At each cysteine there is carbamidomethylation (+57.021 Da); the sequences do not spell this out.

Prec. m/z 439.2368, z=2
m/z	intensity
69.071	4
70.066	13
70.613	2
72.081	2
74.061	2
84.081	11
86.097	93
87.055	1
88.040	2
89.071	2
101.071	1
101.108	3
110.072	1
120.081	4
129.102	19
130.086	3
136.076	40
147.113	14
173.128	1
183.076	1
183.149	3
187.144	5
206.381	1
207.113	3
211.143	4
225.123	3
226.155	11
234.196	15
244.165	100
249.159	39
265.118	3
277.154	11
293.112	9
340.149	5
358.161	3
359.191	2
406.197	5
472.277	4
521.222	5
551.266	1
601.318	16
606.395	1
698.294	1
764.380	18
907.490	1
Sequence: IYELDPK (confidence 99%)
Error: -0.3 ppm
Matched intensity: 88%
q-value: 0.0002
Measured neutral mass: 876.459 Da
Fragment matches: 70.066 = immonium P, 84.081 = immonium K-NH3, 86.097 = immonium L/I, 88.040 = immonium D, 101.108 = immonium K, 129.102 = y1-H2O, 130.086 = y1-NH3, 136.076 = immonium Y, 147.113 = y1, 226.155 = y2-H2O, 244.165 = y2, 249.159 = a2, 265.118 = internal YE-CO, 277.154 = b2, 293.112 = internal YE, 340.149 = internal ELD-H2O, 358.161 = internal ELD, 359.191 = y3, 406.197 = b3, 472.277 = y4, 521.222 = internal YELD, 601.318 = y5, 764.380 = y6

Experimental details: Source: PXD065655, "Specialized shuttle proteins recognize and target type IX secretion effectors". Species: Flavobacterium johnsoniae. Sample details: strain: CJ1827 (streptomycin-resistant derivative of ATCC 17061); material: cell lysate; medium: Casitone Yeast Extract (CYE); extract: anti-GFP co-immunoprecipitation after DSSO cross-linking. Peptides were generated by digestion with trypsin. MS/MS acquired on Q Exactive Plus. Where isotope peaks gave a fragment's charge, it was converted to its singly charged m/z.